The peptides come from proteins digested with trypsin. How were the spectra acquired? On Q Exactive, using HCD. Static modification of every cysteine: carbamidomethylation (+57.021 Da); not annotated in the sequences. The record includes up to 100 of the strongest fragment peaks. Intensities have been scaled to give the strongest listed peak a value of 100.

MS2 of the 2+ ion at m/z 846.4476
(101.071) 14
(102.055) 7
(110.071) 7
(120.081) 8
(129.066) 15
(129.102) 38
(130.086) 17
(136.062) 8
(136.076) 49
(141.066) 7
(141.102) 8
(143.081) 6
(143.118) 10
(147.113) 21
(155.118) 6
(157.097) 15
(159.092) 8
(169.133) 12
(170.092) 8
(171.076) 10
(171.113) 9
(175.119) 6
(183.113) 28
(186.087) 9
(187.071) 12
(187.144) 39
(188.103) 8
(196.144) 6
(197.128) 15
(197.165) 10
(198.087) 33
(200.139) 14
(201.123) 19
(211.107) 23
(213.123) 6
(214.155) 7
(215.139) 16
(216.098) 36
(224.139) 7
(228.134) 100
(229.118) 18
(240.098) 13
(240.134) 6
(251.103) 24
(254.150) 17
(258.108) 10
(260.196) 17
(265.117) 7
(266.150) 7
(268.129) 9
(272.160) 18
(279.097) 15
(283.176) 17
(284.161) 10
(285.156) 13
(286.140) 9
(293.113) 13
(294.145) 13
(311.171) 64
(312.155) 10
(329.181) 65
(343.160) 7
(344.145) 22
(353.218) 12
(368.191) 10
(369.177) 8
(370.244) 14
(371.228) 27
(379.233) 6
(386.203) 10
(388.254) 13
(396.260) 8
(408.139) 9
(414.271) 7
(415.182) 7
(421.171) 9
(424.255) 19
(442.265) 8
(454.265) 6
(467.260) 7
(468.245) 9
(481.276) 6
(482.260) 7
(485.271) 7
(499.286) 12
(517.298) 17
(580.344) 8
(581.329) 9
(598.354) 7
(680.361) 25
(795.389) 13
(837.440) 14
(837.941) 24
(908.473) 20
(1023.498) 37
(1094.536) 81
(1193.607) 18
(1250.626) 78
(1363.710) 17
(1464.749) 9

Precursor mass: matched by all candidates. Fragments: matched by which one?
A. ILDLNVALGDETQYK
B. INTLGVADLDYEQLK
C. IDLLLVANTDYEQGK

The peptide is INTLGVADLDYEQLK (B).

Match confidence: high
Peak labels:
228.134 → b2
1094.536 → y9
1250.626 → y11
329.181 → b3
311.171 → b3-H2O
136.076 → immonium Y
187.144 → internal TL-CO
129.102 → y1-H2O
1023.498 → y8
216.098 → internal NT
198.087 → internal NT-H2O
371.228 → y3-NH3
680.361 → y5
837.941 → precursor-H2O 2+ M+1
251.103 → internal DY-CO
211.107 → b2-NH3
344.145 → internal DLD
147.113 → y1
908.473 → y7
424.255 → b4-H2O
201.123 → internal DL-CO
1193.607 → y10
229.118 → internal DL
272.160 → internal TLG
254.150 → internal TLG-H2O
260.196 → y2
517.298 → y4
130.086 → y1-NH3
1363.710 → y12
215.139 → internal TL
279.097 → internal DY
157.097 → internal GV
197.128 → internal TL-H2O
837.440 → precursor-H2O 2+
200.139 → a2
101.071 → immonium Q
370.244 → y3-H2O
795.389 → y6
388.254 → y3
293.113 → internal YE
240.098 → internal EQ-H2O
499.286 → b5
187.071 → internal AD
386.203 → internal NTLG
258.108 → internal EQ
143.118 → internal LG-CO
312.155 → b3-NH3
1464.749 → y13
421.171 → internal YEQ
171.113 → internal LG
286.140 → internal VAD
408.139 → internal DYE
581.329 → b6-NH3
188.103 → internal NT-CO
580.344 → b6-H2O
442.265 → b4
414.271 → a4
343.160 → internal GVAD
415.182 → internal ADLD
102.055 → immonium E
598.354 → b6
265.117 → internal YE-CO
482.260 → b5-NH3
481.276 → b5-H2O